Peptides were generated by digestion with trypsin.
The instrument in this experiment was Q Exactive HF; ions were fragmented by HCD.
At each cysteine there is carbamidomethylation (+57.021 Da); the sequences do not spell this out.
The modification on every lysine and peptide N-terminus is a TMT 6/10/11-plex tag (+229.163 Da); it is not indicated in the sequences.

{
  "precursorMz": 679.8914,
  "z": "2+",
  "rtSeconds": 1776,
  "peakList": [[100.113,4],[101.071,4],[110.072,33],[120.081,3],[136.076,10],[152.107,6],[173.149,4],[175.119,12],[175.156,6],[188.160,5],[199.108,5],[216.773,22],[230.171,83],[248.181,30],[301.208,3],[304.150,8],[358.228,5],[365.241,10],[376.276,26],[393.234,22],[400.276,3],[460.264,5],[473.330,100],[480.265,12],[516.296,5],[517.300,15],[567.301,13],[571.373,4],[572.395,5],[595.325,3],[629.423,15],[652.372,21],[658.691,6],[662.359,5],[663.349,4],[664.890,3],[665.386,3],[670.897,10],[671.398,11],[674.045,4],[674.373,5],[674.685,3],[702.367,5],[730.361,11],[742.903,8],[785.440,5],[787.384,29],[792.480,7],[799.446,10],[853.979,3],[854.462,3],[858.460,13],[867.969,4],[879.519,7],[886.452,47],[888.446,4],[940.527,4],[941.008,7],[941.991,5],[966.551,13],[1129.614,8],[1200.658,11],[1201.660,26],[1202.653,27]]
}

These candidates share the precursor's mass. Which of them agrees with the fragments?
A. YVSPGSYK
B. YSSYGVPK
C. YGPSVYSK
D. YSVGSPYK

Candidate B: YSSYGVPK. Matched ions (b and y): 3 for A, 13 for B, 3 for C and 5 for D.

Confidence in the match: 0.99
Ions assigned: imm. Y (136.076); cleaved tag (230.171); a1 (365.241); y1 (376.276); b1 (393.234); y2 (473.330); b2 (480.265); b3 (567.301); y3 (572.395); y4 (629.423); a4 (702.367); b4 (730.361); b5 (787.384); y5 (792.480); a6 (858.460); y6 (879.519); b6 (886.452); y7 (966.551)